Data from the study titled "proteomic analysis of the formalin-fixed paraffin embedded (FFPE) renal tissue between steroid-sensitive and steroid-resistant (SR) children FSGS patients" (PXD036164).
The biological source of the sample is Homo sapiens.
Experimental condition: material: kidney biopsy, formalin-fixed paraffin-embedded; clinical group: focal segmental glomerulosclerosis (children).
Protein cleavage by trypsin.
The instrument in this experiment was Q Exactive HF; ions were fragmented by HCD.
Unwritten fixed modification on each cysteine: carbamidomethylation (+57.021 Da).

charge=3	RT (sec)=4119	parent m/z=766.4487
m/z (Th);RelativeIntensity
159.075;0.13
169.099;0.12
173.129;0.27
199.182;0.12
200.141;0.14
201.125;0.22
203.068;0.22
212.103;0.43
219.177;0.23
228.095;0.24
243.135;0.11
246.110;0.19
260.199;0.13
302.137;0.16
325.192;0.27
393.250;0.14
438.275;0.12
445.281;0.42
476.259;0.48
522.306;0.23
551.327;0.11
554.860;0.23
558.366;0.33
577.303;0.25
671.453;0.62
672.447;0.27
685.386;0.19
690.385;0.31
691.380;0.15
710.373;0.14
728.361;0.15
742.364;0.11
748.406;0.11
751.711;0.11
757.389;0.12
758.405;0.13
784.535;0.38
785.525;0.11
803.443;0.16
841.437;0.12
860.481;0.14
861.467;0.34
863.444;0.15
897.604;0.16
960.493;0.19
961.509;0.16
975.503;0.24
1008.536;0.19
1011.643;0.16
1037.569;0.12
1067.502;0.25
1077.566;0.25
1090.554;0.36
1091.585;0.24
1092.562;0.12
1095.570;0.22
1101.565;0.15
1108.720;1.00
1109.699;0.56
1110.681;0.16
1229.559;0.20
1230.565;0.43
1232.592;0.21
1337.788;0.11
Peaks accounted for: 260.199: y2; 445.281: y4; 558.366: y5; 671.453: y6; 784.535: y7; 897.604: y8; 1011.643: y9; 1108.720: y10; 554.860: y10++; 159.075: b2; 246.110: b3; 960.493: b11; 228.095: b3-H2O; 728.361: b9-H2O; 841.437: b10-H2O; 325.192: internal-PNL; 438.275: internal-PNLI
Candidate peptides:
#1 SASIGGTATLTGTAPNLILLGQLK (prob. 90%)
Mods: none
Molecular formula: C101H177N27O33
Precursor error: +10.5 ppm
Backbone bonds with an ion: 11 of 23
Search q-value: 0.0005